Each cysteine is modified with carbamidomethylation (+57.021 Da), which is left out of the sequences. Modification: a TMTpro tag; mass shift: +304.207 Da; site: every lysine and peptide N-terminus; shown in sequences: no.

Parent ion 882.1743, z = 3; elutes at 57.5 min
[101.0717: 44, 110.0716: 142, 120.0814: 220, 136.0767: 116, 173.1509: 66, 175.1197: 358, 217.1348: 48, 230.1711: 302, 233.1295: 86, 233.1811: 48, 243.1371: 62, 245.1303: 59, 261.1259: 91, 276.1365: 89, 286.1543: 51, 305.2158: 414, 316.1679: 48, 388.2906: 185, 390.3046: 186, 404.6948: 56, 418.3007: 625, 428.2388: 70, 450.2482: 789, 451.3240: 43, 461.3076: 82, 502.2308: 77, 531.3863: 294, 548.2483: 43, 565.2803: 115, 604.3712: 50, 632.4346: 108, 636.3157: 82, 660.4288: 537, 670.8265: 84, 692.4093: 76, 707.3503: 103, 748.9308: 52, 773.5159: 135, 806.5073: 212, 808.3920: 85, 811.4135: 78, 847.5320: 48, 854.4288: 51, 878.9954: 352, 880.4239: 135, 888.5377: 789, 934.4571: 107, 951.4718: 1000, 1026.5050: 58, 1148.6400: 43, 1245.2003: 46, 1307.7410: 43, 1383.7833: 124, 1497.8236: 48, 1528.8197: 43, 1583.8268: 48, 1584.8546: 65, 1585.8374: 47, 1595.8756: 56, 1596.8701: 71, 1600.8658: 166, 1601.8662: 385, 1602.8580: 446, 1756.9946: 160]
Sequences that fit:
* LLEIDPYLKPFAADFQR (confident)
Monoisotopic mass: 2643.4922 Da
Intensity explained: 70%
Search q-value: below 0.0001
Neutral mass: 2643.501 Da
Order taken from the database: P6-Y7, F15-Q16
Labelled peaks:
[101.0717: 44 "immonium Q", 110.0716: 142 "?", 120.0814: 220 "immonium F", 136.0767: 116 "immonium Y", 173.1509: 66 "?", 175.1197: 358 "y1", 217.1348: 48 "PF-CO internal", 230.1711: 302 "?", 233.1295: 86 "PY-CO internal", 233.1811: 48 "?", 243.1371: 62 "LE internal", 245.1303: 59 "PF internal", 261.1259: 91 "PY internal", 276.1365: 89 "FQ internal", 286.1543: 51 "y2-NH3", 305.2158: 414 "tag ion", 316.1679: 48 "PFA internal", 388.2906: 185 "?", 390.3046: 186 "a1", 404.6948: 56 "?", 418.3007: 625 "b1", 428.2388: 70 "?", 450.2482: 789 "y3", 451.3240: 43 "?", 461.3076: 82 "?", 502.2308: 77 "PFAAD internal", 531.3863: 294 "b2", 548.2483: 43 "y4-NH3", 565.2803: 115 "y4", 604.3712: 50 "?", 632.4346: 108 "a3", 636.3157: 82 "y5", 660.4288: 537 "b3", 670.8265: 84 "?", 692.4093: 76 "?", 707.3503: 103 "y6", 748.9308: 52 "y10++", 773.5159: 135 "b4", 806.5073: 212 "?", 808.3920: 85 "?", 811.4135: 78 "?", 847.5320: 48 "b9++", 854.4288: 51 "y7", 878.9954: 352 "y12++", 880.4239: 135 "?", 888.5377: 789 "b5", 934.4571: 107 "y8-NH3", 951.4718: 1000 "y8", 1026.5050: 58 "?", 1148.6400: 43 "b7", 1245.2003: 46 "?", 1307.7410: 43 "?", 1383.7833: 124 "y9", 1497.8236: 48 "?", 1528.8197: 43 "?", 1583.8268: 48 "?", 1584.8546: 65 "?", 1585.8374: 47 "?", 1595.8756: 56 "?", 1596.8701: 71 "?", 1600.8658: 166 "?", 1601.8662: 385 "?", 1602.8580: 446 "?", 1756.9946: 160 "y12"]

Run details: The sample originates from Mus musculus. Chronic restraint stress was used to model depression in mice, and proteins of the medial prefrontal cortex were compared between stressed and control mice by TMT-labelled quantitative proteomics. Differential proteins were analysed for functional enrichment, pointing to synaptic function, autophagy and Wnt2b/beta-catenin signalling. Sample details: material: medial prefrontal cortex. For digestion, trypsin was used. Mass spectrometer: Orbitrap Fusion Lumos.